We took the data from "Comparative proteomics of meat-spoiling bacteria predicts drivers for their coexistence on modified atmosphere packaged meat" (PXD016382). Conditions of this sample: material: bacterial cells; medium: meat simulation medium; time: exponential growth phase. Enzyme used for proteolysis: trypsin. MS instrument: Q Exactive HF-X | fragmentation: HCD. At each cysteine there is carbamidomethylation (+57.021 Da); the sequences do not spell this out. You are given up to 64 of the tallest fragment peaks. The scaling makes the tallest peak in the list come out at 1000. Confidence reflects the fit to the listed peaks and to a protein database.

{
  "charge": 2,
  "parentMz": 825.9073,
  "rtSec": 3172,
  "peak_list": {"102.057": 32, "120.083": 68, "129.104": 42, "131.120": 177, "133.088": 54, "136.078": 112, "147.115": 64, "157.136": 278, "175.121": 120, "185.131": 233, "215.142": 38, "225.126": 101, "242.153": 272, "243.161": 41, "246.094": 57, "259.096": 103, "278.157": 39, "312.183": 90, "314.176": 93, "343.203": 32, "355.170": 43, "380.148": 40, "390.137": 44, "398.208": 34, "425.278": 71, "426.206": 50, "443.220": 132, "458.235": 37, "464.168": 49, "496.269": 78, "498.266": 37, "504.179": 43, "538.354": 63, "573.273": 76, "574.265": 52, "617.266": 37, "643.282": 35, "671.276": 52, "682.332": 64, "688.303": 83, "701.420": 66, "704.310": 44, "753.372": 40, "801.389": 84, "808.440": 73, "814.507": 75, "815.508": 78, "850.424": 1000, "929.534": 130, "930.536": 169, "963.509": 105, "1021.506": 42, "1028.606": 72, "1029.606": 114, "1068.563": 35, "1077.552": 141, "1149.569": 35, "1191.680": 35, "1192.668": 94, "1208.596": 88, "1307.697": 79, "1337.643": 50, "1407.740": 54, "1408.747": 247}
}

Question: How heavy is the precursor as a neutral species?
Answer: Multiplying (m/z − 1.00728) by 2 gives a neutral mass of 1649.800 Da.

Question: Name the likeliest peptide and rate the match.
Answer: AIEEMNIPAGEAFMK (almost certain)

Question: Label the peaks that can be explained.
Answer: 147.115 is y1 +K, 278.157 is y2 +M, 496.269 is y4 +AF, 682.332 is y6 +GE, 753.372 is y7 +A, 850.424 is y8 +P, 963.509 is y9 +I, 1077.552 is y10 +N, 1208.596 is y11 +M, 1337.643 is y12 +E, 185.131 is b2 +AI, 314.176 is b3 +E, 443.220 is b4 +E, 574.265 is b5 +M, 688.303 is b6 +N, 801.389 is b7 +I, 129.104 is y1-H2O, 671.276 is b6-NH3, 157.136 is a2, 246.094 is internal MN, 259.096 is internal EE, 390.137 is internal EEM, 426.206 is internal PAGEA, 504.179 is internal EEMN, 573.273 is internal PAGEAF, 102.057 is imm(E), 120.083 is imm(F)

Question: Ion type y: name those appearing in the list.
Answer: y1, y2, y4, y6, y7, y8, y9, y10, y11 and y12.

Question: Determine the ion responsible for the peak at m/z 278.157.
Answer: It is y2 at m/z 278.157: the last 2 residues (MK), charge 1+.